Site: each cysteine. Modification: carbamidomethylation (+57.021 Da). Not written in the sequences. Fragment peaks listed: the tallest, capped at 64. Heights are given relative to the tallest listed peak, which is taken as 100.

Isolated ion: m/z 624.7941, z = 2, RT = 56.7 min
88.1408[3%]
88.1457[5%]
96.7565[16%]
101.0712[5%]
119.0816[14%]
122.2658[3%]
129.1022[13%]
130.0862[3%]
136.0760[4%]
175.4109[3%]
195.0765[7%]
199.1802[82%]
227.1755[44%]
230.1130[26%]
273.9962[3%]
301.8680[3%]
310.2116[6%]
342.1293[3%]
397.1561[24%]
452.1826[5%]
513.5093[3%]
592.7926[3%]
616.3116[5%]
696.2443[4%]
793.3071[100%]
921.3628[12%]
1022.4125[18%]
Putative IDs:
#1 IITQPSCNCR, 90%
Modified residues: only the fixed ones | Theoretical neutral mass: 1247.5751 Da | Error: -1.1 ppm | Explained intensity: 77% | Cleavages seen: 3 of 9 | Protein: Death domain-containing protein (TRIADDRAFT_55061, B3RQP1) | Location: 87-96
Matched peaks: 101.0712 (imm(Q)), 199.1802 (a2+), 227.1755 (b2+), 230.1130 (TQ internal), 310.2116 (b3-H2O+), 397.1561 (y6++), 452.1826 (y7-H2O++), 793.3071 (y6+), 921.3628 (y7+), 1022.4125 (y8+)

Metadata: In terms of species, the sample is from Trichoplax sp. H2. Sample conditions: material: whole animals. Digestion: trypsin. Measured on Q Exactive (HCD).